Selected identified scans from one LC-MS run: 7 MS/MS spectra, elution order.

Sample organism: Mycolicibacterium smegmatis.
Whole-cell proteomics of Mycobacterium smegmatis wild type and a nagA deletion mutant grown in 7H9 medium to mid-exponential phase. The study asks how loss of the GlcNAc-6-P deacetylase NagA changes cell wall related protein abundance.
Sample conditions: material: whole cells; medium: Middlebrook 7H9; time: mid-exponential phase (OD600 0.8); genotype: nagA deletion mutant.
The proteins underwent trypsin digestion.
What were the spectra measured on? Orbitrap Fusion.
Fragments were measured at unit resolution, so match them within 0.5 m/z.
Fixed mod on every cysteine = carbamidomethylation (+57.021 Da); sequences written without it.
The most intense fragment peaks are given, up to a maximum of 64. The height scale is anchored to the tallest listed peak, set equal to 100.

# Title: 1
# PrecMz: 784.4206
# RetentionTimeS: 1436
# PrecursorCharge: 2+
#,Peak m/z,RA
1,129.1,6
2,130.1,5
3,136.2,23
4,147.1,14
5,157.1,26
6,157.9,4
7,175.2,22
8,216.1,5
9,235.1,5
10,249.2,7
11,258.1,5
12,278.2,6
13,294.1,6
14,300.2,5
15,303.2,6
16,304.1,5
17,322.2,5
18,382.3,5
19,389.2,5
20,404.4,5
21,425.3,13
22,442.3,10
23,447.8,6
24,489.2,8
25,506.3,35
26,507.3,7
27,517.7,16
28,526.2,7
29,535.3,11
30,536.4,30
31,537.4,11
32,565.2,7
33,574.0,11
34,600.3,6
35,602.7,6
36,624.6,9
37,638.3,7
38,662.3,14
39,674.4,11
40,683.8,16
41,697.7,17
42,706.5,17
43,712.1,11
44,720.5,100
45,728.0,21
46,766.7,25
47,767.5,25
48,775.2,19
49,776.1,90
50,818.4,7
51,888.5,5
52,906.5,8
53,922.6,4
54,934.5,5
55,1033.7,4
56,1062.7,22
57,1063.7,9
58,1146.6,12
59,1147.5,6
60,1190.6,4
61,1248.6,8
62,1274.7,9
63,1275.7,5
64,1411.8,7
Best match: RHPDRPYELTGVK - firm, 99%
Chemical formula: C69H110N22O20
Observed mass: 1566.827 Da
Peak annotations: 147.1: y1, 303.2: y3, 404.4: y4, 906.5: y8, 1062.7: y9, 1274.7: y11, 1411.8: y12, 706.5: y12^2, 294.1: b2, 506.3: b4, 662.3: b5, 922.6: b7, 888.5: y8-18, 489.2: b4-17, 1146.6: b9-18, 1248.6: b10-17, 775.2: prec-18^2, 136.2: imm Y, 507.3: b4 13C, 1063.7: y9 13C, 1275.7: y11 13C

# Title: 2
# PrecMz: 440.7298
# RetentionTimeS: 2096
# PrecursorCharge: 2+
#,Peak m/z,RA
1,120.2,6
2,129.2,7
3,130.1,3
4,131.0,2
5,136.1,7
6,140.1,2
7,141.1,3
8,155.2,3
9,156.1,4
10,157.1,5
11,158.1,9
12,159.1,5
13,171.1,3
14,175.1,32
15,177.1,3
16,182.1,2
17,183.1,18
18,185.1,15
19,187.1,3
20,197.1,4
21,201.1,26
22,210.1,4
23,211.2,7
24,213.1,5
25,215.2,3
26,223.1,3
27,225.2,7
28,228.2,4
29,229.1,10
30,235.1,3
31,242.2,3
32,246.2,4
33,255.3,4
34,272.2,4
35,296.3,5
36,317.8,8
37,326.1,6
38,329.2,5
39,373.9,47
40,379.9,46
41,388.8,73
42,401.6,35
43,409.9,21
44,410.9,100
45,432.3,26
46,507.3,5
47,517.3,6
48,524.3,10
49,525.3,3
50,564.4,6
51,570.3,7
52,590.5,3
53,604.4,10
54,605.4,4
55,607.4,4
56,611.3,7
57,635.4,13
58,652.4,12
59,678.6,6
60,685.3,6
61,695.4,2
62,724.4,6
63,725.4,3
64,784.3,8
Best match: EVATYAAR - good, 90%
Chemical formula: C38H61N11O13
Observed mass: 879.445 Da
Peak annotations: 175.1: y1, 246.2: y2, 652.4: y6, 229.1: b2, 635.4: b6, 157.1: y1-18, 158.1: y1-17, 228.2: y2-18, 211.2: b2-18, 201.1: a2, 272.2: a3, 136.1: imm Y

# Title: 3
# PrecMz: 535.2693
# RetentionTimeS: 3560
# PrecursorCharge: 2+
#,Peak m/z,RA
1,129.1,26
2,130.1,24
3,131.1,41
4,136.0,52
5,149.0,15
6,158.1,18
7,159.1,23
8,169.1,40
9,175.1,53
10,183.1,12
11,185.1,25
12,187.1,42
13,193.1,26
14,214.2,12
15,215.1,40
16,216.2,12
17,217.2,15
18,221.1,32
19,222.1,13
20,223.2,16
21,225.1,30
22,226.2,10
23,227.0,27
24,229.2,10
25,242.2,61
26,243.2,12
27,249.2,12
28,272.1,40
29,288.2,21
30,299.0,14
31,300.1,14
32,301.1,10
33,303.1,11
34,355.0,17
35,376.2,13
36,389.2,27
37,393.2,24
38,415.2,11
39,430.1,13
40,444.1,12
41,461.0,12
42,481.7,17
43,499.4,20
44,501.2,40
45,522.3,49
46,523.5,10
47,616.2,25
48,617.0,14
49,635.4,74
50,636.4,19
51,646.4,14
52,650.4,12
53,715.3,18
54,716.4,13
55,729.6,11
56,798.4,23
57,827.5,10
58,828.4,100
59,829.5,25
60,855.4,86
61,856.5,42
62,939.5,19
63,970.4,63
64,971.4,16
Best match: VDGYLEFAR - firm, 99%
Chemical formula: C49H72N12O15
Observed mass: 1068.524 Da
Peak annotations: 175.1: y1, 393.2: y3, 522.3: y4, 635.4: y5, 798.4: y6, 855.4: y7, 970.4: y8, 215.1: b2, 272.1: b3, 158.1: y1-17, 376.2: y3-17, 187.1: a2, 136.0: imm Y, 636.4: y5 13C, 856.5: y7 13C, 971.4: y8 13C

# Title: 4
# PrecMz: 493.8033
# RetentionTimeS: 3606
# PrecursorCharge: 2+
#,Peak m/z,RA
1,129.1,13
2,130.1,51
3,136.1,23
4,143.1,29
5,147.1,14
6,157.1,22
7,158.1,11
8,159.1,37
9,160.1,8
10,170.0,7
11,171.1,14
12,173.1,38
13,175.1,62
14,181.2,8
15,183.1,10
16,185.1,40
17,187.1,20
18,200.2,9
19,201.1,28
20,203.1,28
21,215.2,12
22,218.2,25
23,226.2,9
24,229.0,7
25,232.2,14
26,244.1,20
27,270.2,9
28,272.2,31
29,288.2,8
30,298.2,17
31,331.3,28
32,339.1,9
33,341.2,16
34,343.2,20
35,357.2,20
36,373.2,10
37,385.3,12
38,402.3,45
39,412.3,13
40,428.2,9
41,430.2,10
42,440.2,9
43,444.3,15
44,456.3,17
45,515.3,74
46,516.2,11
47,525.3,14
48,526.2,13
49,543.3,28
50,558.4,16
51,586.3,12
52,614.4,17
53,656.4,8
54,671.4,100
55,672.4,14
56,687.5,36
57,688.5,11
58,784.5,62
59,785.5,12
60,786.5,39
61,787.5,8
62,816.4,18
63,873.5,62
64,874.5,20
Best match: TTLGVIGLGR - firm, 99%
Chemical formula: C43H79N13O13
Observed mass: 985.592 Da
Peak annotations: 232.2: y2, 402.3: y4, 515.3: y5, 614.4: y6, 671.4: y7, 784.5: y8, 203.1: b2, 373.2: b4, 157.1: y1-18, 215.2: y2-17, 385.3: y4-17, 185.1: b2-18, 298.2: b3-18, 288.2: a3, 175.1: y1 or a2, 516.2: y5 13C, 672.4: y7 13C, 785.5: y8 13C

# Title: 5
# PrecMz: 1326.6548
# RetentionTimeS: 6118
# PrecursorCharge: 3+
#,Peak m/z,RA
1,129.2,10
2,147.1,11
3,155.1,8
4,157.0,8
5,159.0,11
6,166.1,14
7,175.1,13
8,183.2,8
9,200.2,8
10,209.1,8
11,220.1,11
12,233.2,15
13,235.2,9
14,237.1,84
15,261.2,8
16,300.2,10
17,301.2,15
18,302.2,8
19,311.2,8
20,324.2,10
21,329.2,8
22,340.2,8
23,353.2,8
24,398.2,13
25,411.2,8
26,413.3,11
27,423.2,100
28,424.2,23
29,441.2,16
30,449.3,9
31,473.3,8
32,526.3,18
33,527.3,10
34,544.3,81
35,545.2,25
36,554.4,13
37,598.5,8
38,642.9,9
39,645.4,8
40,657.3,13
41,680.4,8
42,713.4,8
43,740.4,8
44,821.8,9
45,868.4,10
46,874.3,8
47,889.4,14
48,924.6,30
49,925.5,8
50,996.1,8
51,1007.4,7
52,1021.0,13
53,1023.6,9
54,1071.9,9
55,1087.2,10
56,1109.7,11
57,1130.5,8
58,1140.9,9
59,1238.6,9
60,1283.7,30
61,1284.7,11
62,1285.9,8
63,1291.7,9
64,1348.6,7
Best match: VHWPGAIQTHYWSAQDYTPVDELPYVGPLLPGNEK - good, 90%
Chemical formula: C186H265N45O53
Observed mass: 3976.943 Da
Peak annotations: 147.1: y1, 544.3: y5, 657.3: y6, 329.2: y6^2, 924.6: y9, 1023.6: y10, 1283.7: y12, 237.1: b2, 423.2: b3, 889.4: b8, 1021.0: b17^2, 1071.9: b18^2, 1291.7: b22^2, 1348.6: b23^2, 129.2: y1-18, 526.3: y5-18, 209.1: a2, 159.0: imm W, 424.2: b3 13C, 545.2: y5 13C, 925.5: y9 13C, 1284.7: y12 13C

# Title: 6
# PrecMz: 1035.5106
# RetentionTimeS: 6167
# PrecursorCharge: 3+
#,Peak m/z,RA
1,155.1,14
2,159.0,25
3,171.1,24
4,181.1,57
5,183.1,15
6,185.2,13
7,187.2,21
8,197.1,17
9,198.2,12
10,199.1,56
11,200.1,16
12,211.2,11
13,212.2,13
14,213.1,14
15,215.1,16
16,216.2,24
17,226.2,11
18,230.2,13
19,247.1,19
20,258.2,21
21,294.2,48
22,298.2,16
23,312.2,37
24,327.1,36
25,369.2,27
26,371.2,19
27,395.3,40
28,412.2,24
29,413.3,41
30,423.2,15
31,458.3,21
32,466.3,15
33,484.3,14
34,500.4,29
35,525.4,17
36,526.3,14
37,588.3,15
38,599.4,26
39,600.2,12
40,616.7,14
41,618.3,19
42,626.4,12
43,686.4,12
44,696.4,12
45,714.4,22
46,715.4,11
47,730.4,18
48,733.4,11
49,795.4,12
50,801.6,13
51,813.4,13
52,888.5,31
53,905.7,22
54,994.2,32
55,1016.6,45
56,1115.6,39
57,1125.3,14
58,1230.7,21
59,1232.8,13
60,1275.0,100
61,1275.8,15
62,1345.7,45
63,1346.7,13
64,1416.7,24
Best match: ADISAVPTTFDQSVVLLDVREDDEWQR - good, 90%
Chemical formula: C135H210N36O48
Observed mass: 3103.510 Da
Peak annotations: 618.3: y4, 733.4: y5, 1232.8: y9, 994.2: y16^2, 1125.3: y18^2, 1275.0: y21^2, 187.2: b2, 458.3: b5, 369.2: b4-18, 159.0: imm W

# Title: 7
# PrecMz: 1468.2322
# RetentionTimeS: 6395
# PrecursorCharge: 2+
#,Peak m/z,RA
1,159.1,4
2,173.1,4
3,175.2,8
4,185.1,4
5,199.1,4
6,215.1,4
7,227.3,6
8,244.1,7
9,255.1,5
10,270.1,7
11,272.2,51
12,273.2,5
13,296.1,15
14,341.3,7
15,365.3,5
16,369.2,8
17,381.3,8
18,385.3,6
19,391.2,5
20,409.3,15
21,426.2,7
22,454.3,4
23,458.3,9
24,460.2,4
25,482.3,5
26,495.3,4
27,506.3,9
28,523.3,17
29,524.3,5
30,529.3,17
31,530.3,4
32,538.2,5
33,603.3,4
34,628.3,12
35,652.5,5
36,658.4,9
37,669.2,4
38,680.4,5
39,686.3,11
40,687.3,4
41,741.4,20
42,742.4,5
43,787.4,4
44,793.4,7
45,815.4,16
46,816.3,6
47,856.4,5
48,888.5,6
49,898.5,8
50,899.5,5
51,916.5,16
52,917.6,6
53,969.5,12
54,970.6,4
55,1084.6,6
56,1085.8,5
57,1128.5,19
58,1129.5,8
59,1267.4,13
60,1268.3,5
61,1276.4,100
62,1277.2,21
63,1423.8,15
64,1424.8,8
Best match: DGVIPPTLNYETPDPEIDLDIVAGEPR - firm, 99%
Chemical formula: C130H203N31O46
Observed mass: 2934.450 Da
Peak annotations: 175.2: y1, 458.3: y4, 529.3: y5, 628.3: y6, 741.4: y7, 856.4: y8, 969.5: y9, 1084.6: y10, 1423.8: y13, 1128.5: y20^2, 1276.4: y23^2, 173.1: b2, 385.3: b4, 482.3: b5, 680.4: b7, 793.4: b8, 1267.4: y23-18^2, 244.1: a3, 454.3: a5, 652.5: a7, 272.2: y2 or b3, 530.3: y5 13C, 742.4: y7 13C, 970.6: y9 13C, 1085.8: y10 13C, 1424.8: y13 13C